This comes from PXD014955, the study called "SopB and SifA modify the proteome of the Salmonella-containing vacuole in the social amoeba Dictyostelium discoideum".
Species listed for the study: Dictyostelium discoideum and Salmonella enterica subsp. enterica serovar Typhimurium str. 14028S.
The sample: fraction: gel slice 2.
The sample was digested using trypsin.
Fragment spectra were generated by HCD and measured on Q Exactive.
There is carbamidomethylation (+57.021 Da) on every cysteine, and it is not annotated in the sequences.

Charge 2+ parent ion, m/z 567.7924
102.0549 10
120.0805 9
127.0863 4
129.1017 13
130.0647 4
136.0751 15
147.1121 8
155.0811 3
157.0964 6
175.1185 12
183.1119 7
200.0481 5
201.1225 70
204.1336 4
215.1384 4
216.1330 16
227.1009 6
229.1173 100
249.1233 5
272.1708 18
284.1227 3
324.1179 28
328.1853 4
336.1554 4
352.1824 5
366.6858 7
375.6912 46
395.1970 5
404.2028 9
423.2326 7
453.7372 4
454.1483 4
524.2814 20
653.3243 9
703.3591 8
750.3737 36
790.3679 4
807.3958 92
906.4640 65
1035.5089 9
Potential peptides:
  VEVGPQ[+0.9840]TFTR 0.99
Formula: C50H79N13O17; Calculated monoisotopic mass: 1133.5717 Da; Precursor mass error: -1.3 ppm; Bonds covered: 8 of 9; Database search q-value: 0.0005; Precursor neutral mass: 1133.570 Da; Stretches of unproven order: F8-T9
Assigned peaks:
175.12,y1
423.23,y3
524.28,y4
653.32,y5
750.37,y6
375.69,y6 2+
807.40,y7
404.20,y7 2+
906.46,y8
453.74,y8 2+
1035.51,y9
229.12,b2
328.19,b3
366.69,y6-H2O 2+
790.37,y7-NH3
395.20,y7-H2O 2+
201.12,a2
127.09,int. GP-CO
129.10,int. VG-CO
155.08,int. GP
157.10,int. VG
227.10,int. PQ[+0.9840]
249.12,int. TF
284.12,int. GPQ[+0.9840]
102.05,immonium E
120.08,immonium F